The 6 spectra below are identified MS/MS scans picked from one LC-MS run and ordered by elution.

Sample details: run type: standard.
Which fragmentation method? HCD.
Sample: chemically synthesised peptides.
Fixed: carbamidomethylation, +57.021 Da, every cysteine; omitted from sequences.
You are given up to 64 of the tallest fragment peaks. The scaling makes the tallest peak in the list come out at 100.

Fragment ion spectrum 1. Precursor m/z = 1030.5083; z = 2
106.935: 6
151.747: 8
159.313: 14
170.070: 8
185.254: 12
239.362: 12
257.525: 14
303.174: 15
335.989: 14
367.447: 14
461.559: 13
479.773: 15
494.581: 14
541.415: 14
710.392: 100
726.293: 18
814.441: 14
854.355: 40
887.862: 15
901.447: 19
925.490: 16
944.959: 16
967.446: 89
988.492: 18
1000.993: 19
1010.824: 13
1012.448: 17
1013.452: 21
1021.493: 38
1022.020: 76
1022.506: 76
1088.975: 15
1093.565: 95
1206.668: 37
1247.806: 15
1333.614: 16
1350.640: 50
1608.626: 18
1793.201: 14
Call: ATQACGHQLPASQPPAAQAR 0.90
Bond coverage: 5 of 19; Precursor neutral mass: 2059.002 Da; Order not fixed by the main ion series: A1-H7, P10-A11, S12-Q13, P14-R20
Peaks accounted for:
y7 710.392
b7 726.293
b8 854.355
y9 925.490
b9 967.446
parent-18^2+ 1021.493
y11 1093.565
y12 1206.668
b13-17 1333.614
b13 1350.640

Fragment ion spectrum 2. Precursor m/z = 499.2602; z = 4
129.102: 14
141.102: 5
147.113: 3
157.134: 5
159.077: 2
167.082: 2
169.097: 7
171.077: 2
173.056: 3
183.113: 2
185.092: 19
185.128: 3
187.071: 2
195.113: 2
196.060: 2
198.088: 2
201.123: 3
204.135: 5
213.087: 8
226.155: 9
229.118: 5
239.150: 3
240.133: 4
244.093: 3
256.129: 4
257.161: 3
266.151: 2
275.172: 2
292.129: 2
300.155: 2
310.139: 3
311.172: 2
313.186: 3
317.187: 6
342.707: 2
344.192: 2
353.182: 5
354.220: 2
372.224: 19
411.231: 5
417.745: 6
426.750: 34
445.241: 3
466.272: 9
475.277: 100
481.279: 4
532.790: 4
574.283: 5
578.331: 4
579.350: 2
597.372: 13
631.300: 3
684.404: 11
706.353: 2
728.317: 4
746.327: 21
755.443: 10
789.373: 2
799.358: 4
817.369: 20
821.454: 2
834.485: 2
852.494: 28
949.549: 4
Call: KQSTEGDALDPPASPKPAGK 0.99
Bond coverage: 17 of 19; Precursor neutral mass: 1993.012 Da; Order not fixed by the main ion series: K1-Q2, P15-K16
Peaks accounted for:
y1-18 129.102
internal PA-28 141.102
y1 147.113
internal AL-28 157.134
internal AS 159.077
internal SP-18 167.082
internal PA 169.097
internal GD 173.056
internal SP 185.092
internal AL 185.128
internal EG 187.071
internal PP 195.113
internal LD-28 201.123
y2 204.135
internal DP 213.087
internal PK 226.155
internal LD 229.118
b2-18 239.150
b2-17 240.133
internal GDA 244.093
internal PAS 256.129
b2 257.161
internal PPA 266.151
y3 275.172
internal DAL 300.155
internal DPP 310.139
internal SPK 313.186
y10^3+ 317.187
y7^2+ 342.707
b3 344.192
internal PPAS 353.182
y4 372.224
y9-18^2+ 417.745
y9^2+ 426.750
b4 445.241
y10-18^2+ 466.272
y10^2+ 475.277
internal PASPK 481.279
y11^2+ 532.790
b5 574.283
internal PPASPK 578.331
y6 597.372
b6 631.300
y7 684.404
b7-18 728.317
b7 746.327
y8 755.443
a8 789.373
b8-18 799.358
b8 817.369
y9-18 834.485
y9 852.494
y10 949.549

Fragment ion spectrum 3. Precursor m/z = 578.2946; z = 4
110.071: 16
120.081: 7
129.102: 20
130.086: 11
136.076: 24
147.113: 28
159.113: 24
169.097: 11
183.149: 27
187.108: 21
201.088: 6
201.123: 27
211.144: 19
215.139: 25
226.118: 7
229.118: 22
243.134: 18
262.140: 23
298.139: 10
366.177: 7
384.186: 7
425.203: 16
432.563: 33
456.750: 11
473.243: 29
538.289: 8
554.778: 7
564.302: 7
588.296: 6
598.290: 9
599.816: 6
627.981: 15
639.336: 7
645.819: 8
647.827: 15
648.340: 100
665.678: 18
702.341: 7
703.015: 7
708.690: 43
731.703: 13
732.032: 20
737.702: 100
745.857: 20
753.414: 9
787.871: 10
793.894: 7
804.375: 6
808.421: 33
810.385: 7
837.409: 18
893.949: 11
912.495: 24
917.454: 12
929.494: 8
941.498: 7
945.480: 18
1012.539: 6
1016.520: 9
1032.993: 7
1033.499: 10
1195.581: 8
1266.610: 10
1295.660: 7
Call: VSELARCSIVSYHGNVLYDK 0.99
Bond coverage: 14 of 19; Precursor neutral mass: 2309.149 Da; Order not fixed by the main ion series: A5-I9, G14-N15
Peaks accounted for:
immonium H 110.071
y1-18 129.102
y1-17 130.086
immonium Y 136.076
y1 147.113
a2 159.113
b2-18 169.097
b2 187.108
internal SI 201.123
internal EL-28 215.139
internal EL 243.134
y2 262.140
b3-18 298.139
y3 425.203
y8^2+ 473.243
y4 538.289
y9^2+ 554.778
y10^2+ 598.290
y16^3+ 627.981
y11^2+ 647.827
y17^3+ 665.678
y18^3+ 708.690
y19^3+ 737.702
y7 808.421
b15^2+ 837.409
y8 945.480
b9 1016.520
y10 1195.581

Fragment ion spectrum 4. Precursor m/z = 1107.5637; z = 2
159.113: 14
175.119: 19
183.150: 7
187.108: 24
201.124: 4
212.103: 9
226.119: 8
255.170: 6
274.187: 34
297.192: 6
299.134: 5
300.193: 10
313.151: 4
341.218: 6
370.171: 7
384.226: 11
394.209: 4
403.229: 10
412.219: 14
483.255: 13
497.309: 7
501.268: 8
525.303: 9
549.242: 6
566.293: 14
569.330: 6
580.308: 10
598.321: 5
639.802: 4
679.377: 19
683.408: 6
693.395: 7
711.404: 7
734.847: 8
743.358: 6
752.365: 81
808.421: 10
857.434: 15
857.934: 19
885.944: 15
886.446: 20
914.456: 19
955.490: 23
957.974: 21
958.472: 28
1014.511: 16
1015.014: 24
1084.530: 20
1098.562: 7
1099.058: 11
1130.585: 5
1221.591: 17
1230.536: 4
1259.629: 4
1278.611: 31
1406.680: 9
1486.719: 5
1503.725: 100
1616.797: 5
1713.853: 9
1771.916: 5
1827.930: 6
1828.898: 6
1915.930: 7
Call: SVLSGGPLPQGHEFELYEVR 0.99
Bond coverage: 17 of 19; Precursor neutral mass: 2213.113 Da; Order not fixed by the main ion series: S1-V2, P9-Q10
Peaks accounted for:
a2 159.113
y1 175.119
b2 187.108
internal LS 201.124
internal GGP 212.103
internal PQ 226.119
y2 274.187
internal SGGP 299.134
b3 300.193
y3 403.229
b6-18 483.255
b6 501.268
internal PQGHE 549.242
y4 566.293
b7-18 580.308
b7 598.321
y5 679.377
a8 683.408
b8-18 693.395
b8 711.404
y12-18^2+ 743.358
y12^2+ 752.365
y6 808.421
y14^2+ 857.434
y14^2+ M+1 857.934
y15^2+ 885.944
y15^2+ M+1 886.446
y16^2+ 914.456
y7 955.490
y17^2+ 957.974
y17^2+ M+1 958.472
y18^2+ 1014.511
y18^2+ M+1 1015.014
y8 1084.530
parent-18^2+ 1098.562
parent-17^2+ 1099.058
b12 1130.585
y9 1221.591
b13 1259.629
y10 1278.611
y12 1503.725
y13 1616.797
y14 1713.853

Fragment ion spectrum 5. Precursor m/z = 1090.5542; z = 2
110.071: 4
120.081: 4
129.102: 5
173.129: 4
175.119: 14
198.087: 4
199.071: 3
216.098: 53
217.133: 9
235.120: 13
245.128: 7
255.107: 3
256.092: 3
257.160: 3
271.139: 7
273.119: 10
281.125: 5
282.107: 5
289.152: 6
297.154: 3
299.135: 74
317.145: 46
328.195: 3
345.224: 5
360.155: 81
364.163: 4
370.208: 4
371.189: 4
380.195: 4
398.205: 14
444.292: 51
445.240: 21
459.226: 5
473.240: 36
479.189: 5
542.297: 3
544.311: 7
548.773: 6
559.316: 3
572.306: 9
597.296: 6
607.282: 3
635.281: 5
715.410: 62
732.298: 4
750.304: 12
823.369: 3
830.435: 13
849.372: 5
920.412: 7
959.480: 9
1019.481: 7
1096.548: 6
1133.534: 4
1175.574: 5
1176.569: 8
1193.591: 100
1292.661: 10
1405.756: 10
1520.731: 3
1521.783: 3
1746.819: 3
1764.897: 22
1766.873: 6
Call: TNTVPFDLVPHEDGVDVAVR 0.99
Bond coverage: 14 of 19; Precursor neutral mass: 2179.094 Da; Order not fixed by the main ion series: T1-N2, P5-D7, G14-V15, A18-V19
Peaks accounted for:
immonium H 110.071
immonium F 120.081
y1 175.119
b2-18 198.087
b2-17 199.071
b2 216.098
internal PF-28 217.133
internal PH 235.120
internal PF 245.128
y2-17 257.160
a3 289.152
b3-18 299.135
b3 317.145
y3-17 328.195
y3 345.224
internal PFD 360.155
internal PHE 364.163
b4-18 398.205
y4 444.292
internal VPFD 459.226
internal PFDL 473.240
internal PHED 479.189
y5-17 542.297
y10^2+ 548.773
y5 559.316
internal PFDLV 572.306
y11^2+ 597.296
internal PHEDGV 635.281
y7 715.410
y8 830.435
y9 959.480
y10 1096.548
y11-18 1175.574
y11-17 1176.569
y11 1193.591
y12 1292.661
y13 1405.756
y16 1764.897

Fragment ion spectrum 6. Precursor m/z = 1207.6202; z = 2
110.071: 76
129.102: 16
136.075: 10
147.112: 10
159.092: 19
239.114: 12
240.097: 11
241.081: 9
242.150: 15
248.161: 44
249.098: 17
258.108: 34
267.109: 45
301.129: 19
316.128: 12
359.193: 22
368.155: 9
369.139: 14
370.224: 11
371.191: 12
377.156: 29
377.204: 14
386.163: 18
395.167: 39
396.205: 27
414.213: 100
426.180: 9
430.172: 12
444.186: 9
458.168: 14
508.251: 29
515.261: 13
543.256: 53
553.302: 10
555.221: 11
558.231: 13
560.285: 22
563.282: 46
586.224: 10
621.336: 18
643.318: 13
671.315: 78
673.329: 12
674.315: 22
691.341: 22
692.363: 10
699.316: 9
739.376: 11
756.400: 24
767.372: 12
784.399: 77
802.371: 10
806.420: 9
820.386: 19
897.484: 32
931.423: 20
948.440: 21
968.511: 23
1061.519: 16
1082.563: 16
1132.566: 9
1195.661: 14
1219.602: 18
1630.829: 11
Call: LYHEQLLANLSAIQEQWETK 0.99
Bond coverage: 17 of 19; Precursor neutral mass: 2413.226 Da; Order not fixed by the main ion series: L1-H3
Peaks accounted for:
immonium H 110.071
y1-18 129.102
immonium Y 136.075
y1 147.112
immonium W 159.092
internal HE-28 239.114
internal EQ-18 240.097
internal QL 242.150
y2 248.161
internal HE-18 249.098
internal EQ 258.108
internal HE 267.109
internal YH 301.129
internal WE 316.128
y3-18 359.193
internal EQL 371.191
internal HEQ-18 377.156
y3 377.204
internal HEQ 395.167
b3-18 396.205
b3 414.213
internal EQW-18 426.180
internal YHE 430.172
internal EQW 444.186
internal HEQL 508.251
a4 515.261
b4 543.256
internal YHEQ 558.231
y4 563.282
a5 643.318
b5 671.315
y5-18 673.329
y5-17 674.315
y5 691.341
a6 756.400
b6-17 767.372
b6 784.399
y6-18 802.371
y6 820.386
b7 897.484
y7-17 931.423
y7 948.440
b8 968.511
y8 1061.519
b9 1082.563
y9 1132.566
b10 1195.661
y10 1219.602
y14 1630.829